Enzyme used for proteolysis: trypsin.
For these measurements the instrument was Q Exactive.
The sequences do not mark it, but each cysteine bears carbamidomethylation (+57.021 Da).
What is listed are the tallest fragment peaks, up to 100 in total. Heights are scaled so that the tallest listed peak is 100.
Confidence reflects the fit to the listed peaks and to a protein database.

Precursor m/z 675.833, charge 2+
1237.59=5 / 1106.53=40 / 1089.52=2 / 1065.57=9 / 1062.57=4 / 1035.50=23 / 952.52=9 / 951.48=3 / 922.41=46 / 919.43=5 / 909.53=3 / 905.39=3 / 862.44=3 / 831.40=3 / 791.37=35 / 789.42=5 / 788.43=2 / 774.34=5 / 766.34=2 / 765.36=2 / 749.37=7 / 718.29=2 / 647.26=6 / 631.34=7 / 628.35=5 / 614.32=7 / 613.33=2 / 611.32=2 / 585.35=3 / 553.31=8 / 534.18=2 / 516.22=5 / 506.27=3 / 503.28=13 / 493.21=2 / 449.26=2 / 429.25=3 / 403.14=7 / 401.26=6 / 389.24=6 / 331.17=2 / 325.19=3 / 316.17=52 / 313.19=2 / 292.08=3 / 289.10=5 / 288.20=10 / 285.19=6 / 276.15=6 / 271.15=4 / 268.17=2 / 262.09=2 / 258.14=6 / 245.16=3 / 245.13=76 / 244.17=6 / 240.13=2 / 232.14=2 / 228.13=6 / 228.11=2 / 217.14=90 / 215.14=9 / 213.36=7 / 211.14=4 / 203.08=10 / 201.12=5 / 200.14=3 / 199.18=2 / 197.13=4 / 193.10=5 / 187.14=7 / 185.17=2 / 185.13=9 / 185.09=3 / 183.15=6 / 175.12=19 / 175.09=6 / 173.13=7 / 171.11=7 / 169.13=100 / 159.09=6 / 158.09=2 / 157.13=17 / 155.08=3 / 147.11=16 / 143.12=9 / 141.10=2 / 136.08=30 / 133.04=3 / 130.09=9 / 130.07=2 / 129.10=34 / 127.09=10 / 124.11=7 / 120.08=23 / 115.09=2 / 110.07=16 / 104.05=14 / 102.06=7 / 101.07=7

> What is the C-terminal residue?
Lysine (K).

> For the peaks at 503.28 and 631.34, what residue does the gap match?
Delta = 128.06; match: glutamine (Q) (residue mass 128.06).

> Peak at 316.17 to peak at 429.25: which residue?
The spacing of 113.08 matches leucine or isoleucine (L/I), whose residue mass is 113.08.

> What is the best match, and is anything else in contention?
* LMALMCQNLEK [0.99]

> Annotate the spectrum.
- y1, 147.11
- y2, 276.15
- y3, 389.24
- y4, 503.28
- y5, 631.34
- y6, 791.37
- y7, 922.41
- y8, 1035.50
- y9, 1106.53
- y10, 1237.59
- b2, 245.13
- b3, 316.17
- b4, 429.25
- y1-H2O, 129.10
- y1-NH3, 130.09
- y2-H2O, 258.14
- y5-H2O, 613.33
- y5-NH3, 614.32
- y6-NH3, 774.34
- y7-NH3, 905.39
- y9-NH3, 1089.52
- a2, 217.14
- a4, 401.26
- AL-CO internal, 157.13
- MA-CO internal, 175.09
- AL internal, 185.13
- NL-CO internal, 200.14
- MA internal, 203.08
- NL internal, 228.13
- CQ internal, 289.10
- MC internal, 292.08
- CQN internal, 403.14
- CQNL internal, 516.22
- MCQN internal, 534.18
- immonium Q, 101.07
- immonium E, 102.06
- immonium M, 104.05
- immonium C(cam), 133.04

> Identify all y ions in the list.
y1, y2, y3, y4, y5, y6, y7, y8, y9 and y10.